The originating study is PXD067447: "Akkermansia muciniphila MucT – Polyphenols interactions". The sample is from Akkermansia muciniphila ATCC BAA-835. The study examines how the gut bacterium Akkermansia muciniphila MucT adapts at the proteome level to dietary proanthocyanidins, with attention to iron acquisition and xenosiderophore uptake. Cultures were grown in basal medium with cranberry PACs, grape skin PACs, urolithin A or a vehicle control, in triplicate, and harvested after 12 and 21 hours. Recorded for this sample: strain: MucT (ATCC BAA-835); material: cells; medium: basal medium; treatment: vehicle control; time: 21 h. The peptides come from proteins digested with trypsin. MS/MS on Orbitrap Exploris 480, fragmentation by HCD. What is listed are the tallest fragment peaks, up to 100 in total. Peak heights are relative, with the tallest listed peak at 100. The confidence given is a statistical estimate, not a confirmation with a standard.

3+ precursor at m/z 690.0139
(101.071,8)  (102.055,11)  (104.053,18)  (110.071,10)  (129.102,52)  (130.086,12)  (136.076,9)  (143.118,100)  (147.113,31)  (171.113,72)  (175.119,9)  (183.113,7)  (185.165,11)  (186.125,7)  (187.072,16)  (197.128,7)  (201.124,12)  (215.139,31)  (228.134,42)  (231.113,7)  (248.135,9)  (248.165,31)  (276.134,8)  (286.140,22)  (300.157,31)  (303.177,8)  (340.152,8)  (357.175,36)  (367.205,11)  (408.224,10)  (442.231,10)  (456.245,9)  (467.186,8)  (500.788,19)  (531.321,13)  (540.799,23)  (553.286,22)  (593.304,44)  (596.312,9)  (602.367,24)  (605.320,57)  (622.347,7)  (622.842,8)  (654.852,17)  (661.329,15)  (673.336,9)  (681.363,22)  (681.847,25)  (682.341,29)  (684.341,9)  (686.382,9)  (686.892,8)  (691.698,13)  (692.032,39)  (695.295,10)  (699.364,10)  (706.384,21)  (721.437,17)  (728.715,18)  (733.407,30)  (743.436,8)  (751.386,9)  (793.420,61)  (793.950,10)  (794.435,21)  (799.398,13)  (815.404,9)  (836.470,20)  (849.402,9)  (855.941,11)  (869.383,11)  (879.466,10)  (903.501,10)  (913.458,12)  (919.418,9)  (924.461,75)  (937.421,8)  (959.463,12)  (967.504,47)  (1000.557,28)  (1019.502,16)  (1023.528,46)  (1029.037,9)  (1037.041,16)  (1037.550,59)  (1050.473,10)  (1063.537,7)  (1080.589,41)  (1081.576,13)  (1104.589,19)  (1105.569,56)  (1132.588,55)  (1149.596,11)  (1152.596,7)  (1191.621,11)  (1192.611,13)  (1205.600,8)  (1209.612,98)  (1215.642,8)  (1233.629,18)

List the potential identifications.
ELDIAEHEMPGLMAVREK
Confidence in the match: near certain, 99%

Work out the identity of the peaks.
ion	m/z
a1	102.055
imm. M	104.053
imm. H	110.071
y1-H2O	129.102
y1-NH3	130.086
y1	147.113
a2	215.139
b3-H2O	340.152
y6^2+	367.205
y9^2+	500.788
y4	531.321
y5	602.367
precursor-NH3^3+	684.341
y12^2+	699.364
y6	733.407
y14^2+	799.398
y15^2+	855.941
y8	903.501
y16^2+	913.458
b8-H2O	919.418
b8	937.421
y9	1000.557
b9-H2O	1050.473
Likely also present: AVELMDRFGITK, charge 2, m/z 690.37; its peaks: b2 171.113, b3 300.157, y6 721.437, y7 836.470, y8 967.504, b9 1019.502, y9 1080.589, b10 1132.588, b11 1233.629